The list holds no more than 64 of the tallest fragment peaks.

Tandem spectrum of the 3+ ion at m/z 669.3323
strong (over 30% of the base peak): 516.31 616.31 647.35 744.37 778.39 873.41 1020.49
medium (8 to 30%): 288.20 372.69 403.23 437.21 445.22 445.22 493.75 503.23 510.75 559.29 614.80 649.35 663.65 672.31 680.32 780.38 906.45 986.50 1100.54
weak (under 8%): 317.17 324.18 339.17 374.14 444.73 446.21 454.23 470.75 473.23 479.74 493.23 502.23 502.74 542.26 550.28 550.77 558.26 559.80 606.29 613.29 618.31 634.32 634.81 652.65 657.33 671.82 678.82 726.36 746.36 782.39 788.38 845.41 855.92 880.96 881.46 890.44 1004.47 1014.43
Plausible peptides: {"KGMEGLQEINQMMIDLR": 0.99}
PTMs: none | Molecular formula: C83H144N24O27S3 | Calculated mass: 2004.9795 Da | Precursor error: -2.2 ppm | Share of listed intensity explained: 80% | Bond coverage: 13 of 16 | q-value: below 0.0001 | Measured neutral mass: 2004.975 Da
Identified fragments: y5 647.35 | b8 873.41 | y6 778.39 | b7 744.37 | y4 516.31 | b6 616.31 | y8 1020.49 | b11 2+ 614.80 | y7 906.45 | y2 288.20 | y3 403.23 | b9 986.50 | b5 503.23 | b9 2+ 493.75 | b8 2+ 437.21 | y8 2+ 510.75 | p-NH3 3+ 663.65 | y7-NH3 2+ 445.22 | b12 2+ 680.32 | b10 1100.54 | b7 2+ 372.69 | b10 2+ 550.77 | y7-H2O 2+ 444.73 | b4 446.21 | b11-NH3 2+ 606.29 | b10-NH3 2+ 542.26 | y8-NH3 2+ 502.23 | b7-H2O 726.36 | y14 2+ 845.41 | b3 317.17 | b12-NH3 2+ 671.82 | y5 2+ 324.18

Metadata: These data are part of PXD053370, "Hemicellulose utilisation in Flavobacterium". The sample analysed here came from Flavobacterium sp. F52. Experimental condition: material: whole cells; medium: minimal A medium with glucose. Peptides were generated by digestion with trypsin. MS used: Orbitrap Fusion.